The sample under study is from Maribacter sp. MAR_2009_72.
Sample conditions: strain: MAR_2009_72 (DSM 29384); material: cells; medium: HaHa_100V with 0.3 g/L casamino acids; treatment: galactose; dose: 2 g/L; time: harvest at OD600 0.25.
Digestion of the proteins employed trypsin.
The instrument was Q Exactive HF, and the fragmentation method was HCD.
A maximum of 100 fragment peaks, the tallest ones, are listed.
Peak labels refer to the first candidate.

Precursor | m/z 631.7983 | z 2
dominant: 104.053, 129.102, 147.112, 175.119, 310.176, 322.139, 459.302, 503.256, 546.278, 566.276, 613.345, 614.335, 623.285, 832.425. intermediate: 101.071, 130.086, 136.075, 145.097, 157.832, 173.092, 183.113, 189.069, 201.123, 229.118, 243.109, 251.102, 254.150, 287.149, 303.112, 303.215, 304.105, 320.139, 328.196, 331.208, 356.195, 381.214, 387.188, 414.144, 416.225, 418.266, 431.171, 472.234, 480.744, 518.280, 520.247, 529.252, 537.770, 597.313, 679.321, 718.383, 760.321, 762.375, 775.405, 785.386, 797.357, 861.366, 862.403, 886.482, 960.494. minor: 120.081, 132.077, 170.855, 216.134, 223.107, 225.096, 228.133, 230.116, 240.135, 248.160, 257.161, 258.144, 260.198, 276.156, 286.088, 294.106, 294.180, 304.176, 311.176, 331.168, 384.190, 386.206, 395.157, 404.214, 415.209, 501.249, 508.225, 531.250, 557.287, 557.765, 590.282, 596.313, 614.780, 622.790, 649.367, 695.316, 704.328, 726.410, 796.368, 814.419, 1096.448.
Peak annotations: {"imm(Q)": 101.071, "imm(M)": 104.053, "y(1)-H2O": 129.102, "y(1)-NH3": 130.086, "y(1)": 147.112, "b(2)": 189.069, "int. QGG": 243.109, "b(3)-NH3": 286.088, "b(3)": 303.112, "y(2)": 303.215, "b(4)-NH3": 414.144, "b(4)": 431.171, "y(4)": 459.302, "y(10)-NH3^2": 472.234, "y(10)^2": 480.744, "y(11)-NH3^2": 529.252, "y(11)^2": 537.770, "y(12)-NH3^2": 557.765, "y(12)^2": 566.276, "y(6)-H2O": 613.345, "prec-H2O^2": 622.790, "prec-NH3^2": 623.285, "y(7)": 718.383, "y(8)": 775.405, "y(9)-H2O": 814.419, "y(9)": 832.425, "y(10)": 960.494}
Best match: MGNQGGSGDGVRK
Probability correct: 0.99
Formula: C48H83N19O19S | Monoisotopic mass: 1261.5833 Da | Mass error: -1.0 ppm | Matched intensity: 41% | Bond coverage: 9 of 12 | Neutral mass: 1261.582 Da | Termini: one end was not made by the enzyme